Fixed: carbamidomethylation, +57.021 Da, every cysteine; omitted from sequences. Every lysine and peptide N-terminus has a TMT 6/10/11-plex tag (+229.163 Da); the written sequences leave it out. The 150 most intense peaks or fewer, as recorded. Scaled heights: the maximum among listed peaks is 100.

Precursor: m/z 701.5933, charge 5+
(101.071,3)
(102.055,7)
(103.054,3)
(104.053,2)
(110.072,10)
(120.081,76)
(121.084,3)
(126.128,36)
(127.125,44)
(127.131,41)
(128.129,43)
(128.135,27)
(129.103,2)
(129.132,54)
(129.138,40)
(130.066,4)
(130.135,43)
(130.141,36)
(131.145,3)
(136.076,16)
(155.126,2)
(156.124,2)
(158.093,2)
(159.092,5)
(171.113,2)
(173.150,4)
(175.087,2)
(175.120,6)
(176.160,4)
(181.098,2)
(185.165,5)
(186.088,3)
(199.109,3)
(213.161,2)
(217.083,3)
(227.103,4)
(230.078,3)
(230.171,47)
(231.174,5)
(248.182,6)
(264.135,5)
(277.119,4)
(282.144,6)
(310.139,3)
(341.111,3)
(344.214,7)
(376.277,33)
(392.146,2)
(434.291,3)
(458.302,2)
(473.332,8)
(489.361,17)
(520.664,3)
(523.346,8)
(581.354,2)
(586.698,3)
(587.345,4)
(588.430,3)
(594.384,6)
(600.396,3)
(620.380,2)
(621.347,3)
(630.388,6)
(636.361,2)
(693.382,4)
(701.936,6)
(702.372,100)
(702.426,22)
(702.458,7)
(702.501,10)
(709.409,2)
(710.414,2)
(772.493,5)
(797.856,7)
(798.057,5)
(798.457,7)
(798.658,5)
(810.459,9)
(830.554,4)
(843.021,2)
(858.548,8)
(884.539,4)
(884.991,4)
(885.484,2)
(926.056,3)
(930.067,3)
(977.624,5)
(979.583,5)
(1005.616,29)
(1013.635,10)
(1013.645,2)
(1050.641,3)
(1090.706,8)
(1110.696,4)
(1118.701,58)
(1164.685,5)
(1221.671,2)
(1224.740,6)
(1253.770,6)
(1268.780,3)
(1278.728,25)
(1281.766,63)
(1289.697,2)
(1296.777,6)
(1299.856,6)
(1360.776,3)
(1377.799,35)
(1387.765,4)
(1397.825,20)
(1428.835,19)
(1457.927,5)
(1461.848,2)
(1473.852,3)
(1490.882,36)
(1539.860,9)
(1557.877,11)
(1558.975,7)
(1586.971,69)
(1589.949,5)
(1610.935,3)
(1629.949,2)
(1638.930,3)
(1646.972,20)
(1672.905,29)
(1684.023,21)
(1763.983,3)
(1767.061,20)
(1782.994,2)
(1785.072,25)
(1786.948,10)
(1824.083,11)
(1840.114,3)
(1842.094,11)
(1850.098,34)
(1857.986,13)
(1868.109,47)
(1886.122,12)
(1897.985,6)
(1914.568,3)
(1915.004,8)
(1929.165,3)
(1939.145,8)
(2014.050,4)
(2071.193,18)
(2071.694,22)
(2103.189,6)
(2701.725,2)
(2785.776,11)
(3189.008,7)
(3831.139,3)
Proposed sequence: KDGVFLYFEDNAGVIVNNKGEMK
Confidence in the match: 0.99
Not ruled out: none in contention
Mods: only the fixed ones
Elemental formula: C148[13C]16H259N33[15N]4O44S
Calculated monoisotopic mass: 3502.9306 Da
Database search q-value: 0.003
Protein: Large ribosomal subunit protein uL14 (RPL23, P62829)
Measured neutral mass: 3502.930 Da
Residues the ladder does not order: K1-V4, E21-M22
Explained peaks: 102.055 is imm E; 104.053 is imm M; 120.081 is imm F; 121.084 is imm F 13C; 126.128 is reporter; 127.125 is reporter; 127.131 is reporter; 128.129 is reporter; 128.135 is reporter; 129.132 is reporter; 129.138 is reporter; 130.135 is reporter; 130.141 is reporter; 131.145 is reporter; 136.076 is imm Y; 158.093 is internal NA-CO; 185.165 is internal VI-CO; 186.088 is internal NA; 213.161 is internal VI; 230.078 is internal DN; 230.171 is cleaved tag; 231.174 is cleaved tag 13C; 277.119 is internal FE; 376.277 is y1; 392.146 is internal FED; 636.361 is y3; 693.382 is y4; 830.554 is a4; 858.548 is b4; 977.624 is a5; 1005.616 is b5; 1050.641 is y5; 1090.706 is a6; 1118.701 is b6; 1164.685 is y6; 1253.770 is a7; 1278.728 is y7; 1281.766 is b7; 1360.776 is y8-NH3; 1377.799 is y8; 1428.835 is b8; 1473.852 is y9-NH3; 1490.882 is y9; 1539.860 is b9-H2O; 1557.877 is b9; 1589.949 is y10; 1629.949 is y11-NH3; 1646.972 is y11; 1672.905 is b10; 1786.948 is b11; 1857.986 is b12; 1897.985 is b13-NH3; 1915.004 is b13

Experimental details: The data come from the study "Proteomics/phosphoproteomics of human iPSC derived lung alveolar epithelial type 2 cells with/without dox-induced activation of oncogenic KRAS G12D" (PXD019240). Organism(s): Homo sapiens. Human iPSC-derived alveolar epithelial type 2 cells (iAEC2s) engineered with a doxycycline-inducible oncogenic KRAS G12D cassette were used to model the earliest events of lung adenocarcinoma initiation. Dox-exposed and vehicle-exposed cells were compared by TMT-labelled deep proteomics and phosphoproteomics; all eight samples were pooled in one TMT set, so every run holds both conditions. The sample: strain: iPSC line with NKX2-1 GFP and SFTPC tdTomato reporters; material: iPSC-derived alveolar epithelial type 2 cells; genotype: doxycycline-inducible KRAS G12D in AAVS1; extract: whole proteome; tmt mix: doxycycline vs vehicle. The proteins had been digested by trypsin. The measurements were made on Q Exactive HF-X. Fragment peaks have been charge-reduced to 1+ wherever their charge could be determined.